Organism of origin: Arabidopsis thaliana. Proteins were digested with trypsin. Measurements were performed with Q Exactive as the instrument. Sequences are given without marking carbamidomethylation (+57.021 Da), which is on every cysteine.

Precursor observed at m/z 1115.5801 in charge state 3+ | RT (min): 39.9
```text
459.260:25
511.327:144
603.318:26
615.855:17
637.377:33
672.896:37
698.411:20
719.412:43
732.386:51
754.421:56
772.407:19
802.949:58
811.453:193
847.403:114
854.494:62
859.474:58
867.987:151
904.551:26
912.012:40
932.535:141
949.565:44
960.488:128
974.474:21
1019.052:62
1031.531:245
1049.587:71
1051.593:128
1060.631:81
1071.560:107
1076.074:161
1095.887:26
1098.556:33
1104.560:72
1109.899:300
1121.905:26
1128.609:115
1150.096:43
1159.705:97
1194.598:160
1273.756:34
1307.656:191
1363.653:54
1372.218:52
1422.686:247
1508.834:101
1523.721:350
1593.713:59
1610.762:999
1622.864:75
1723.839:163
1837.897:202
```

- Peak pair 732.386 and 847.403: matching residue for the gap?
  That is a gap of 115.017, so it matches aspartate (D) (residue mass 115.027).

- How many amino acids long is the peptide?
  Length: 29 residues.

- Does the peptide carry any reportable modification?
  None to report.

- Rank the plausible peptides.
  YPVVVRFAKVNYANISTNNYALDEVEEVK (0.99)

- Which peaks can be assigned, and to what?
    459.260 b4
  637.377 b11++
  732.386 y6
  754.421 b13++
  811.453 b14++
  847.403 y7
  859.474 b15-NH3++
  867.987 b15++
  932.535 b8
  960.488 y8
  1019.052 b18++
  1031.531 y9
  1060.631 b9
  1076.074 b19++
  1109.899 precursor-NH3+++
  1159.705 b10
  1194.598 y10
  1273.756 b11
  1307.656 y23-NH3++
  1422.686 y12
  1523.721 y13
  1593.713 y14-NH3
  1610.762 y14
  1723.839 y15
  1837.897 y16

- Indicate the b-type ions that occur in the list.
  b4, b8, b9, b10, b11, b13, b14, b15, b18 and b19.